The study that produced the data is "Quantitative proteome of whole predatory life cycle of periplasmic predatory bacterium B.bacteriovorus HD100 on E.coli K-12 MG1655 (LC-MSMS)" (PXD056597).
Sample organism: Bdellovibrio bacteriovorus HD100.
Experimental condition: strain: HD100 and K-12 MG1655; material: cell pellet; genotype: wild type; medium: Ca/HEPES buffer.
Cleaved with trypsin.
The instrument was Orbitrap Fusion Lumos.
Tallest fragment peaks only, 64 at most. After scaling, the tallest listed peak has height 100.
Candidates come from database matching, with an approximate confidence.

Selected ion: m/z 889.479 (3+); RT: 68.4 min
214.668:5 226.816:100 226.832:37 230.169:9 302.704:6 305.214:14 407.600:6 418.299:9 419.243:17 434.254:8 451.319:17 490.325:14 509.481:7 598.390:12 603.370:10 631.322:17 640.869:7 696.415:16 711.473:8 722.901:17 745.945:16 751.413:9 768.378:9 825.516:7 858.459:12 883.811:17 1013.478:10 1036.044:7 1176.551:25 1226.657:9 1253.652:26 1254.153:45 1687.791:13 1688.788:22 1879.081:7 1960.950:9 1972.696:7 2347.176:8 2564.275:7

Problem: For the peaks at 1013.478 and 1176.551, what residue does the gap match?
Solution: Gap 163.073: tyrosine (Y), residue mass 163.063.

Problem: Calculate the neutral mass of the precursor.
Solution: Neutral mass: 2665.415 Da; formula: (m/z − 1.00728) × 3.

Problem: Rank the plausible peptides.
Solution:
* [+304.2071]-ELK[+304.2071]PEWVYGTSHPDIMR - 99%

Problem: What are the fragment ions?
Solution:
419.243	y3+
631.322	y5+
768.378	y6+
1013.478	y9+
1176.551	y10+
1687.791	y14+
434.254	b1+
490.325	b3++
603.370	b5++
696.415	b6++
745.945	b7++
883.811	precursor-NH3+++
305.214	cleaved tag
1688.788	y14+ isotope

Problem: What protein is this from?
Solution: Uncharacterized protein (Bd0183, Q6MRA8), residues 191 to 207.

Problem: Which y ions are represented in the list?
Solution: y3, y5, y6, y9, y10 and y14.